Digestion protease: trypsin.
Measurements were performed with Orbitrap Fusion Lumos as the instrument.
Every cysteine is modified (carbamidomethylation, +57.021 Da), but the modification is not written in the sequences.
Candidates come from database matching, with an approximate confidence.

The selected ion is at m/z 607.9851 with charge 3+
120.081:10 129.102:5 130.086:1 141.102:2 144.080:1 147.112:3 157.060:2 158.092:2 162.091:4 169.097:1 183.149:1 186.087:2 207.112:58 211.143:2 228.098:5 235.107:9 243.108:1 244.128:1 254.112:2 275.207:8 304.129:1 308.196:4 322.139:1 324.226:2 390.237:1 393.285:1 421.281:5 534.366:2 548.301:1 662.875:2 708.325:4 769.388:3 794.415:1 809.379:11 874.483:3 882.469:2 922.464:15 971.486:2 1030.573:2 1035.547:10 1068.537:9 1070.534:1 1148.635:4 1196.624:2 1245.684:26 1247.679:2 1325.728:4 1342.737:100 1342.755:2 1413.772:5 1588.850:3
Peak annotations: 147.112 [y(1) +K], 275.207 [y(2) +K], 390.237 [y(3) +D], 548.301 [y(5) +SA], 809.379 [y(7) +TC], 922.464 [y(8) +L], 1035.547 [y(9) +I], 1148.635 [y(10) +L], 1245.684 [y(11) +P], 1342.737 [y(12) +P], 1413.772 [y(13) +A], 794.415 [y(15)²⁺ +SS], 235.107 [b(2) +SF], 322.139 [b(3) +S], 129.102 [y(1)-H2O], 130.086 [y(1)-NH3], 304.129 [b(3)-H2O], 769.388 [b(8)-H2O], 882.469 [b(9)-H2O], 207.112 [a(2)], 141.102 [int AP-CO], 169.097 [int AP], 183.149 [int PL-CO], 211.143 [int PL], 244.128 [int DK], 308.196 [int PPL], 324.226 [int PLI], 421.281 [int PPLI], 534.366 [int PPLIL], 120.081 [F immonium]
Peptide call: SFSSAPPLILTCSADKK (confidence 99%)
Modifications: only the fixed ones | Elemental formula: C80H132N20O26S | Mass error: -0.4 ppm | Explained intensity: 84% | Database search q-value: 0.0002 | Order not shown by the fragments: S1-F2, T11-C12, S13-A14